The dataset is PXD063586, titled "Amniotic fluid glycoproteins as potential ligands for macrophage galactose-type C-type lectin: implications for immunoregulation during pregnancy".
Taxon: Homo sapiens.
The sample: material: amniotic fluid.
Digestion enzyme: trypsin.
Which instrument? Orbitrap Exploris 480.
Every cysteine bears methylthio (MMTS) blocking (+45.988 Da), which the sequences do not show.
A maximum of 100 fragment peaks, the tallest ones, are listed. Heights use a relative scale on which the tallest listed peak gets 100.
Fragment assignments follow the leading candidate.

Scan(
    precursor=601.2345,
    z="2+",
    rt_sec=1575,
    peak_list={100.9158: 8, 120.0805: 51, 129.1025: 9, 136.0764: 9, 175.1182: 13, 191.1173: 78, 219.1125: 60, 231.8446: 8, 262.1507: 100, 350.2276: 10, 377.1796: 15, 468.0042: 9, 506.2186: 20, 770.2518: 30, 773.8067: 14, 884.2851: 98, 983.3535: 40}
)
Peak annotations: 175.1182 y1 | 262.1507 y2 | 377.1796 y3 | 506.2186 y4 | 884.2851 y7 | 983.3535 y8 | 219.1125 b2 | 191.1173 a2 | 120.0805 Imm-F
Suggested sequence: AFVNCDEN[+0.9840]SR
P(correct): 99%
Molecular formula: C47H72N14O19S2 | Theoretical neutral mass: 1200.4540 Da | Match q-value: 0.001 | Source protein: Polymeric immunoglobulin receptor (PIGR, P01833) | Location: 516-525